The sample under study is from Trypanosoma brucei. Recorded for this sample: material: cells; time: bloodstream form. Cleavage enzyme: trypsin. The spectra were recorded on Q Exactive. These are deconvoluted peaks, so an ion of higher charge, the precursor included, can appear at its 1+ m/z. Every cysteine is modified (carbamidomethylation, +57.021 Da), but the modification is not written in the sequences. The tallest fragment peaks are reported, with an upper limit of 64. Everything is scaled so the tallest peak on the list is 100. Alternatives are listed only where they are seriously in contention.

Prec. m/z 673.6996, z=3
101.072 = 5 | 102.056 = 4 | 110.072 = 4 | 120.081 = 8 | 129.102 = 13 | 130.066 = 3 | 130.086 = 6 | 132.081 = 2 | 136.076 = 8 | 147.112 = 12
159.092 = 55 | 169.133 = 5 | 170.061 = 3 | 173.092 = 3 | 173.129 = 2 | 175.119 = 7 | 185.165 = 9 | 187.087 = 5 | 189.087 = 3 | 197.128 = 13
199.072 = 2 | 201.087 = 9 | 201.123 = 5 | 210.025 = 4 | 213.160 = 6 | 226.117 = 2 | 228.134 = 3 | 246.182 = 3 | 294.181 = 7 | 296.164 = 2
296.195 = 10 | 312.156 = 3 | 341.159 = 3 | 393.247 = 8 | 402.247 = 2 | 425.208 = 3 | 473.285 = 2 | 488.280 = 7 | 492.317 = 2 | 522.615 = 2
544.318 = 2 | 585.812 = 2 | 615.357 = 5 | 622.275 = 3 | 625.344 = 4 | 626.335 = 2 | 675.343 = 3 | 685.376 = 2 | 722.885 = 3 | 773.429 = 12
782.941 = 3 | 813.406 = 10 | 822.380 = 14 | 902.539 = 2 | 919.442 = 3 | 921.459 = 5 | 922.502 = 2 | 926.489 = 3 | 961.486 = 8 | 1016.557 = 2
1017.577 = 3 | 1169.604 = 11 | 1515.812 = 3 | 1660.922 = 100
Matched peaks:
- y1, 147.112
- y6, 488.280
- y7, 625.344
- y9, 813.406
- y10, 926.489
- y13, 1169.604
- y18, 1660.922
- b2, 173.092
- y1-H2O, 129.102
- y1-NH3, 130.086
- y2-NH3, 201.123
- y14-NH3 2+, 626.335
- y17-H2O 2+, 773.429
- b3-H2O, 341.159
- PV-CO internal, 169.133
- VL-CO internal, 185.165
- PV internal, 197.128
- VL internal, 213.160
- GVA internal, 228.134
- PPV internal, 294.181
- PVV internal, 296.195
- PPVV internal, 393.247
- PPVVV internal, 492.317
- immonium H, 110.072
- immonium W, 159.092
Candidate: ATWPPVVVGSVLGMHGGGVAK
P(correct): 90%
Other possibilities: none
Monoisotopic mass: 2018.0772 Da
Bonds covered: 8 of 20
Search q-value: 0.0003
Protein's organism: Trypanosoma brucei